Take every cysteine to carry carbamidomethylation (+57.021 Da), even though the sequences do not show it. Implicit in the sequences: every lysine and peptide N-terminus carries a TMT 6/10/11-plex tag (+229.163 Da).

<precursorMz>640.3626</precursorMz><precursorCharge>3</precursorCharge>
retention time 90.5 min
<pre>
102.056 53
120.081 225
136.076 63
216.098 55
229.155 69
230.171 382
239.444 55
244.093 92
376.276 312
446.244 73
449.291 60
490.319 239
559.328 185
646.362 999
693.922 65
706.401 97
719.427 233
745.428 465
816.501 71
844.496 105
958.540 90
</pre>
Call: SLTDVVNELTQNK (prob. 0.99)
Chemical formula: C77[13C]8H145N19[15N]2O28 | Calculated mass: 1918.0777 Da | Precursor error: -6.1 ppm | Backbone bonds with an ion: 7 of 12 | Observed mass: 1918.066 Da
Peak annotations: y1 376.276; y2 490.319; y4 719.427; b4 646.362; b5 745.428; b6 844.496; b7 958.540; a6 816.501; NE-CO internal 216.098; NE internal 244.093; imm(E) 102.056; whole tag 230.171

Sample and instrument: The sample under study is from Danio rerio. Conditions of this sample: material: liver; time: 21 days exposure. The protease used was trypsin. Instrument of acquisition: Q Exactive.